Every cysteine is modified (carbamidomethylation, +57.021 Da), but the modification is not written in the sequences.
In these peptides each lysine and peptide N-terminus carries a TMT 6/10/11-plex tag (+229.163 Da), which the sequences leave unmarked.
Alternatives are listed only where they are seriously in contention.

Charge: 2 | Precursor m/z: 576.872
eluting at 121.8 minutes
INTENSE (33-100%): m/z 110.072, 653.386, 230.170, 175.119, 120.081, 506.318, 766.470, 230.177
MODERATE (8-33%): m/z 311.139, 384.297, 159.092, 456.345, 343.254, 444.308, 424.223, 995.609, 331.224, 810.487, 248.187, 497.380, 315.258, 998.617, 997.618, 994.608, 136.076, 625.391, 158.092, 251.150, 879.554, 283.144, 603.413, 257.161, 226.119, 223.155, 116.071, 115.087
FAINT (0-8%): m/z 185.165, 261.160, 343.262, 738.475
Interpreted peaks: 120.081 (imm(F)) | 136.076 (imm(Y)) | 158.092 (y1-NH3) | 175.119 (y1) | 230.170 (intact tag) | 257.161 (y2-NH3) | 261.160 (internal FL) | 283.144 (internal YF-CO) | 311.139 (internal YF) | 315.258 (a1) | 343.254 (b1) | 424.223 (internal YFL) | 506.318 (b2) | 625.391 (a3) | 653.386 (b3) | 738.475 (a4) | 766.470 (b4) | 810.487 (y6) | 879.554 (b5)
Best hit: IYFLLVR 0.99
Share of listed intensity explained: 55%
Bond coverage: 6 of 6
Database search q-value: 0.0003
Order taken from the database: none

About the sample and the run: Derived from Homo sapiens. Digest: trypsin. Instrument used: Q Exactive HF. Fragmentation used: HCD.